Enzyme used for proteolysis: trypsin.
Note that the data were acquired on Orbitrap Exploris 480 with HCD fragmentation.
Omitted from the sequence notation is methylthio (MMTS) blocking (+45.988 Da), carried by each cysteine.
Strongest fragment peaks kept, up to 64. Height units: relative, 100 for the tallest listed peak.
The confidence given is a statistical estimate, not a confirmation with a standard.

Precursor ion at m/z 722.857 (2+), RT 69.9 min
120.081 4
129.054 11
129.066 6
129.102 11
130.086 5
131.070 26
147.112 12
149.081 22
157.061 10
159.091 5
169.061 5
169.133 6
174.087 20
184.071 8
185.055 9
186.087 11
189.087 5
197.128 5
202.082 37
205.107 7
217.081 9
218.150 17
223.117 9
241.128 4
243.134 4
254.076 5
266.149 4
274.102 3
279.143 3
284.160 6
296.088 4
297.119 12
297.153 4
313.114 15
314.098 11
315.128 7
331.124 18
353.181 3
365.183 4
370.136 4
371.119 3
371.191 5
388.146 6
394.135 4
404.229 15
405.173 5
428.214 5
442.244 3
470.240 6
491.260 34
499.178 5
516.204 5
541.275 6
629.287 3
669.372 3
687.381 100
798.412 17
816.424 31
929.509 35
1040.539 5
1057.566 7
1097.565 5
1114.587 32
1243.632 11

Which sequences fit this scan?
1. NSEGQLEPVSWAK, near certain, 99%

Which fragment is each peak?
147.112 y1, 218.150 y2, 404.229 y3, 491.260 y4, 687.381 y6, 816.424 y7, 929.509 y8, 1057.566 y9, 1114.587 y10, 1243.632 y11, 202.082 b2, 331.124 b3, 388.146 b4, 516.204 b5, 629.287 b6, 129.102 y1-H2O, 130.086 y1-NH3, 669.372 y6-H2O, 798.412 y7-H2O, 1040.539 y9-NH3, 1097.565 y10-NH3, 184.071 b2-H2O, 185.055 b2-NH3, 313.114 b3-H2O, 314.098 b3-NH3, 370.136 b4-H2O, 371.119 b4-NH3, 499.178 b5-NH3, 174.087 a2, 169.133 int. PV-CO, 186.087 int. GQ, 189.087 int. SE-CO, 197.128 int. PV, 217.081 int. SE, 243.134 int. LE, 266.149 int. PVS-H2O, 274.102 int. SEG, 284.160 int. PVS, 297.119 int. EGQ-H2O, 315.128 int. EGQ, 353.181 int. QLE-H2O, 371.191 int. QLE, 428.214 int. EGQL, 470.240 int. PVSW, 541.275 int. PVSWA, 159.091 imm W

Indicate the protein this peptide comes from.
NADH dehydrogenase [ubiquinone] iron-sulfur protein 1, mitochondrial (AXG93_2423s1290, A0A176VNQ2), residues 395 to 407.